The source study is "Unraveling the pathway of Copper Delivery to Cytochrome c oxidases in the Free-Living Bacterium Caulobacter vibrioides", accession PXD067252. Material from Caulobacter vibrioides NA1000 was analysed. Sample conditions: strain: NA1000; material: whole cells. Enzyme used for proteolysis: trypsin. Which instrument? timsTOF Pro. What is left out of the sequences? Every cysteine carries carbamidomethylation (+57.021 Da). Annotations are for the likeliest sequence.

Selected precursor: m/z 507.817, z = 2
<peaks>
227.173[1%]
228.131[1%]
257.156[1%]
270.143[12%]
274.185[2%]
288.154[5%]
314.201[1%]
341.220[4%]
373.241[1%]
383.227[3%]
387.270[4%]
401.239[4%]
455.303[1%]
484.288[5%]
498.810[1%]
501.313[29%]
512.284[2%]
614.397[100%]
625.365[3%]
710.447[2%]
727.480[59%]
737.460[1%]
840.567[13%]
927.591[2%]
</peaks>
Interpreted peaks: internal LI = 227.173; b3-H2O+ = 270.143; y2+ = 274.185; b3+ = 288.154; internal ILN = 341.220; a4+ = 373.241; b4-H2O+ = 383.227; y3+ = 387.270; b4+ = 401.239; y4-NH3+ = 484.288; precursor-H2O++ = 498.810; y4+ = 501.313; y5+ = 614.397; y6-NH3+ = 710.447; y6+ = 727.480; y7+ = 840.567; y8+ = 927.591
Candidates, best first: {"SSLILNLVR": "confident, 99%"}
Modified residues: none; Chemical formula: C45H83N13O13; Calculated mass: 1013.6233 Da; Intensity explained: 96%; Bond coverage: 7 of 8; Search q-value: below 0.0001; Protein: O-antigen polymerase (CCNA_00164, A0A0H3C5B6); Taxon: Caulobacter vibrioides; Precursor neutral mass: 1013.619 Da; Stretches of unproven order: V8-R9